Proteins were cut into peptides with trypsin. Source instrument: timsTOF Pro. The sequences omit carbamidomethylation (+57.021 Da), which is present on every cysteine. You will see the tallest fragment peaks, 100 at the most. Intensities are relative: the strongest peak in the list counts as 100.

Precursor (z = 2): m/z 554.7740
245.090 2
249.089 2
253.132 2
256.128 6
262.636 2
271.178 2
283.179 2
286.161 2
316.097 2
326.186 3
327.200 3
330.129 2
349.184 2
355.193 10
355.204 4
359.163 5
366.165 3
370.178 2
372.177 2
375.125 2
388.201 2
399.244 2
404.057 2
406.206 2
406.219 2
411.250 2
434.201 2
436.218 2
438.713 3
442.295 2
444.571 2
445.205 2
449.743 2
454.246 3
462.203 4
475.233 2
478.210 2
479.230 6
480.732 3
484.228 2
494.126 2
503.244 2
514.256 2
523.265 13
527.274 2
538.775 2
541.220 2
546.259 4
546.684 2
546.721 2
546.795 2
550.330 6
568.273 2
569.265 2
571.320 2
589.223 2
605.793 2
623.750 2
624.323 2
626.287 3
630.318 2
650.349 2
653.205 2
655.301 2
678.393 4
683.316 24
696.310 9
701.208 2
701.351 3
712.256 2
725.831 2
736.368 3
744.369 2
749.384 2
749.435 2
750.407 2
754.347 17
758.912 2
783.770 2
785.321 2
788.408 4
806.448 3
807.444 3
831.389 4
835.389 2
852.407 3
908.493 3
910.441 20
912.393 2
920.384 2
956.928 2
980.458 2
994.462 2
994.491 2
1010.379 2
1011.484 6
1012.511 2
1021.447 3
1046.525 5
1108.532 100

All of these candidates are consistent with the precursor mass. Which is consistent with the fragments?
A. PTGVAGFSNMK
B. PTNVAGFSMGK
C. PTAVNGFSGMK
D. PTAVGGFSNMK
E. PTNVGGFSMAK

(A)
Matched b and y ions: 10 for A, 4 for B, 5 for C, 7 for D and 4 for E.

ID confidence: 0.99
Labelled peaks: 479.23 y4; 626.29 y5 +F; 683.32 y6 +G; 754.35 y7 +A; 910.44 y9 +GV; 1011.48 y10 +T; 256.13 b3 +PTG; 355.19 b4 +V; 630.32 b7 +AGF; 831.39 b9 +SN; 462.20 y4-NH3; 835.39 y8-H2O; 994.46 y10-NH3; 327.20 a4; 546.26 p-NH3^2+; 1108.53 p